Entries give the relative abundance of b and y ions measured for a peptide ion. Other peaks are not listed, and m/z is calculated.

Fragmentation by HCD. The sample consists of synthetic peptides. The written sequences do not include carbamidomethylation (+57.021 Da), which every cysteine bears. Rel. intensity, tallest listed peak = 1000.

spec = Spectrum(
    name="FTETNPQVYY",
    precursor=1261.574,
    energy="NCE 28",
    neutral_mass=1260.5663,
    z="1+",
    msms=[
    (249.123, 33, "b2"),
    (345.145, 53, "y2"),
    (378.166, 40, "b3"),
    (444.213, 24, "y3"),
    (479.214, 52, "b4"),
    (572.271, 22, "y4"),
    (593.257, 195, "b5"),
    (669.324, 1000, "y5"),
    (690.309, 114, "b6"),
    (818.368, 178, "b7"),
    (917.436, 397, "b8"),
    (1080.500, 93, "b9")
]
)

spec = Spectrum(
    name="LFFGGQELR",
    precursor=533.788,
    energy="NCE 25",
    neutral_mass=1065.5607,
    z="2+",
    msms=[
    (175.119, 21, "y1"),
    (261.160, 527, "b2"),
    (273.156, 2, "y4++"),
    (288.203, 30, "y2"),
    (301.666, 2, "y5++"),
    (330.177, 2, "y6++"),
    (403.711, 338, "y7++"),
    (408.228, 41, "b3"),
    (417.246, 24, "y3"),
    (465.250, 11, "b4"),
    (477.246, 89, "y8++"),
    (522.271, 2, "b5"),
    (545.304, 18, "y4"),
    (602.326, 94, "y5"),
    (650.330, 3, "b6"),
    (659.347, 438, "y6"),
    (779.372, 4, "b7"),
    (806.416, 1000, "y7"),
    (892.456, 1, "b8"),
    (953.484, 71, "y8")
]
)

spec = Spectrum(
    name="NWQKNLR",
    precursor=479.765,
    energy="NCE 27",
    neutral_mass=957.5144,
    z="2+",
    msms=[
    (175.119, 91, "y1"),
    (288.203, 55, "y2"),
    (301.130, 254, "b2"),
    (329.703, 44, "y5++"),
    (402.246, 262, "y3"),
    (422.743, 615, "y6++"),
    (429.188, 115, "b3"),
    (530.341, 471, "y4"),
    (658.399, 1000, "y5"),
    (671.326, 15, "b5"),
    (784.410, 21, "b6"),
    (844.479, 29, "y6")
]
)

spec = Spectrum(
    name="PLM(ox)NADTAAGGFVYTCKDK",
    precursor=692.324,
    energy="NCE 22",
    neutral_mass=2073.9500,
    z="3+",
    msms=[
    (147.113, 270, "y1"),
    (211.144, 590, "b2"),
    (262.140, 163, "y2"),
    (358.180, 364, "b3"),
    (407.692, 179, "y6++"),
    (457.226, 267, "y7++"),
    (472.222, 109, "b4"),
    (530.760, 271, "y8++"),
    (543.260, 270, "b5"),
    (550.265, 133, "y4"),
    (559.271, 254, "y9++"),
    (587.782, 417, "y10++"),
    (623.300, 382, "y11++"),
    (651.313, 346, "y5"),
    (658.286, 261, "b6"),
    (658.819, 139, "y12++"),
    (709.343, 324, "y13++"),
    (766.856, 281, "y14++"),
    (802.375, 266, "y15++"),
    (814.376, 685, "y6"),
    (830.371, 273, "b8"),
    (859.396, 467, "y16++"),
    (901.408, 232, "b9"),
    (907.416, 177, "b17++"),
    (913.445, 379, "y7"),
    (932.914, 1000, "y17++"),
    (989.456, 116, "y18++"),
    (1015.451, 257, "b11"),
    (1174.556, 227, "y10")
]
)

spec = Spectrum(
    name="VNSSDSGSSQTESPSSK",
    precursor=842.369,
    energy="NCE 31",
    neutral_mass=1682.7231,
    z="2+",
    msms=[
    (214.119, 585, "b2"),
    (234.145, 111, "y2"),
    (301.151, 349, "b3"),
    (321.177, 165, "y3"),
    (418.230, 1000, "y4"),
    (503.210, 150, "b5"),
    (505.262, 797, "y5"),
    (634.304, 172, "y6"),
    (735.352, 492, "y7"),
    (950.443, 427, "y9"),
    (1037.475, 301, "y10"),
    (1094.496, 575, "y11"),
    (1181.528, 554, "y12"),
    (1296.555, 392, "y13"),
    (1383.587, 438, "y14"),
    (1470.619, 460, "y15")
]
)

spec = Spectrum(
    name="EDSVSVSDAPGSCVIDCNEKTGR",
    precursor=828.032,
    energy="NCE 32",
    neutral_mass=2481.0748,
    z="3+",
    msms=[
    (175.119, 35, "y1"),
    (232.140, 61, "y2"),
    (245.077, 78, "b2"),
    (332.109, 196, "b3"),
    (333.188, 76, "y3"),
    (431.177, 33, "b4"),
    (461.283, 47, "y4"),
    (490.217, 34, "y8++"),
    (676.308, 44, "y11++"),
    (704.369, 43, "y6"),
    (719.824, 50, "y12++"),
    (748.335, 35, "y13++"),
    (796.861, 1000, "y14++"),
    (832.380, 385, "y15++"),
    (864.399, 123, "y7"),
    (889.893, 130, "y16++"),
    (890.374, 92, "b9"),
    (933.409, 416, "y17++"),
    (979.426, 230, "y8"),
    (982.944, 122, "y18++"),
    (1026.460, 343, "y19++"),
    (1075.994, 56, "y20++"),
    (1092.510, 196, "y9"),
    (1191.579, 101, "y10"),
    (1351.609, 63, "y11"),
    (1438.641, 42, "y12"),
    (1495.663, 39, "y13"),
    (1592.716, 158, "y14")
]
)

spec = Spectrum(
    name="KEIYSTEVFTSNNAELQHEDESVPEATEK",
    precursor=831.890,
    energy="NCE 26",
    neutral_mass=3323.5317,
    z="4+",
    msms=[
    (147.113, 90, "y1"),
    (258.145, 93, "b2"),
    (337.671, 185, "y6++"),
    (371.229, 79, "b3"),
    (377.203, 82, "y3"),
    (426.211, 58, "b7++"),
    (448.240, 162, "y4"),
    (475.745, 87, "b8++"),
    (534.292, 77, "b4"),
    (577.283, 91, "y5"),
    (599.803, 101, "b10++"),
    (674.336, 1000, "y6"),
    (685.807, 92, "y12++"),
    (722.372, 96, "b6"),
    (806.378, 191, "y14++"),
    (851.415, 568, "b7"),
    (860.436, 133, "y8"),
    (870.900, 211, "y15++"),
    (884.408, 607, "b23+++"),
    (906.418, 222, "y16++"),
    (950.483, 730, "b8"),
    (963.440, 321, "y17++"),
    (989.479, 109, "y9"),
    (1020.461, 348, "y18++"),
    (1063.977, 325, "y19++"),
    (1097.551, 344, "b9"),
    (1114.501, 289, "y20++"),
    (1188.035, 201, "y21++")
]
)

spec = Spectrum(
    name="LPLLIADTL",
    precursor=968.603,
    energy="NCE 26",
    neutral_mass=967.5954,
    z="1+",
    msms=[
    (211.144, 122, "b2"),
    (233.150, 13, "y2"),
    (324.228, 482, "b3"),
    (348.177, 14, "y3"),
    (419.214, 16, "y4"),
    (437.312, 1000, "b4"),
    (532.298, 85, "y5"),
    (550.396, 731, "b5"),
    (621.433, 406, "b6"),
    (645.382, 108, "y6"),
    (736.460, 577, "b7"),
    (758.466, 19, "y7"),
    (837.508, 345, "b8"),
    (855.519, 99, "y8")
]
)